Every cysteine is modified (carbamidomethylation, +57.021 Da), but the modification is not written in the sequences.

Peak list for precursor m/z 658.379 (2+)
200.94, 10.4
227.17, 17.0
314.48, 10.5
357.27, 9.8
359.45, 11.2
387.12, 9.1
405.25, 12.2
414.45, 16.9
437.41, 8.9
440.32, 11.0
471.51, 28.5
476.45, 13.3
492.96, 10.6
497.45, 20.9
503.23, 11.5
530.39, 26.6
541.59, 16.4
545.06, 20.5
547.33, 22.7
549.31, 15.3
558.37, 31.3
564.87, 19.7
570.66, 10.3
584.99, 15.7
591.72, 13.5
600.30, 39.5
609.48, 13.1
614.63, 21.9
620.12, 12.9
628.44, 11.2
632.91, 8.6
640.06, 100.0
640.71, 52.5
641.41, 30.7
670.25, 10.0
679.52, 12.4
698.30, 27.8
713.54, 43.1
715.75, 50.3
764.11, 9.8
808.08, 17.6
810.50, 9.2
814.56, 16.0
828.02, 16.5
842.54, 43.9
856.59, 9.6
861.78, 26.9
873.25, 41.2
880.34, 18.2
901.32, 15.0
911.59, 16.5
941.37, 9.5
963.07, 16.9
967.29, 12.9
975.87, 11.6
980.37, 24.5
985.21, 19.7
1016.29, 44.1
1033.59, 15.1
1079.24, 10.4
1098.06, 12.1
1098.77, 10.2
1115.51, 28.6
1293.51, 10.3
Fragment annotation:
503.23  y5
600.30  y6
713.54  y7
357.27  y7²⁺
842.54  y8
1016.29  y10
1115.51  y11
558.37  y11²⁺
200.94  b2
387.12  b4
698.30  b7-H2O
967.29  b10-H2O
Candidates, best first:
  SIVSSELPTAIAK: 0.99
Molecular formula: C58H102N14O20
Monoisotopic mass: 1314.7395 Da
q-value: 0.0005
Protein's organism: Trichococcus patagoniensis
Residues the ladder does not order: S1-I2, T9-K13

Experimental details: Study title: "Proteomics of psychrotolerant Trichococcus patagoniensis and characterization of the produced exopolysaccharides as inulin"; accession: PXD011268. The sample material stems from Trichococcus patagoniensis. Recorded for this sample: strain: DSM 18806T; material: cells; treatment: growth at 30 °C; extract: French press lysate, in-gel tryptic digest; fraction: gel slice a. Protease: trypsin. Spectra were recorded on LTQ Orbitrap using CID fragmentation. Fragment masses are of low resolution, good to about 0.5 m/z.